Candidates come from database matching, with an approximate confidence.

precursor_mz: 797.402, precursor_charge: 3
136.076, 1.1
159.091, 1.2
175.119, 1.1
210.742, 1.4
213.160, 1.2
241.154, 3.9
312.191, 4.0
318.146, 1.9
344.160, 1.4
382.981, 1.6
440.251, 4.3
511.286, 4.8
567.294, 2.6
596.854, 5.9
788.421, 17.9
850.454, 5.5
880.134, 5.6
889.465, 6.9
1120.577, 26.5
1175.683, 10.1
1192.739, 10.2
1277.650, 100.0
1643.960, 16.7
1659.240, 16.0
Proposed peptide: (fo)-VIAQAYDNPIPGYATPTTSNLR - 40%
Labelled peaks: 1277.65 y12, 788.42 y7, 889.47 y8, 511.29 b5, 440.25 b4, 312.19 b3, 241.15 b2, 318.15 internal PGY, 213.16 a2, 175.12 y1, 136.08 imm Y

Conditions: The sample under study is from Chlamydomonas reinhardtii. Sample conditions: material: cells, membrane-enriched pellet; treatment: control (UV-B blocked); time: 16 h; medium: High Salt Medium. The digest was prepared with trypsin. These spectra were measured on Q Exactive HF.